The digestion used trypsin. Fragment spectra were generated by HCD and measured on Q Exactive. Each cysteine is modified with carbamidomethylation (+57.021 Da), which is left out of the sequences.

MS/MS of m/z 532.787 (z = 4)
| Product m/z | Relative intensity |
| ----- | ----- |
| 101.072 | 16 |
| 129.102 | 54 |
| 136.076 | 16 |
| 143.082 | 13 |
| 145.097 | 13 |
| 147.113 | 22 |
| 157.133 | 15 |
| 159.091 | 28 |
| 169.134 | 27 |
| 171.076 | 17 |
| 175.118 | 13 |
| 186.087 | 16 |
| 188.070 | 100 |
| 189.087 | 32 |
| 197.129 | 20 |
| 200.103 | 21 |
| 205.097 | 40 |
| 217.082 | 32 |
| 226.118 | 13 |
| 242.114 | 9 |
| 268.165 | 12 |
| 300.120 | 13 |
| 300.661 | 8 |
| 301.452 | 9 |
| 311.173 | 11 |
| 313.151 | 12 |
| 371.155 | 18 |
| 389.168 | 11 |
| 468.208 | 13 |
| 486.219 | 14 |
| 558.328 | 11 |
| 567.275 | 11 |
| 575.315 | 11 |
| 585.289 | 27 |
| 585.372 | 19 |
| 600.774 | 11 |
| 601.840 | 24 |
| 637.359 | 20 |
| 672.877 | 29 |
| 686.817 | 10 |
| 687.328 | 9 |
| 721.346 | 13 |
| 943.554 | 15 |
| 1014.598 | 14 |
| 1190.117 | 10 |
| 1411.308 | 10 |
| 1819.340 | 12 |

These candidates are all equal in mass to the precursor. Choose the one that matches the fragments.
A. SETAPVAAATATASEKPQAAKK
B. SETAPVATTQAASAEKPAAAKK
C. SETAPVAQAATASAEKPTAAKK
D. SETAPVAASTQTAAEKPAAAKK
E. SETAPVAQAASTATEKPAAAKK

E = SETAPVAQAASTATEKPAAAKK. b and y ions matched to peaks: 5 for A, 6 for B, 9 for C, 6 for D and 12 for E.

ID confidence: 99%
Marked peaks: 101.072 = immonium Q | 129.102 = y1-H2O | 147.113 = y1 | 189.087 = a2 | 217.082 = b2 | 268.165 = internal-APV | 300.120 = b3-H2O | 311.173 = internal-PAAA | 371.155 = b4-H2O | 389.168 = b4 | 468.208 = b5-H2O | 486.219 = b5 | 558.328 = y11²⁺ | 567.275 = b6-H2O | 585.289 = b6 | 585.372 = y6 | 601.840 = y12²⁺ | 637.359 = y13²⁺ | 672.877 = y14²⁺ | 943.554 = y9 | 1014.598 = y10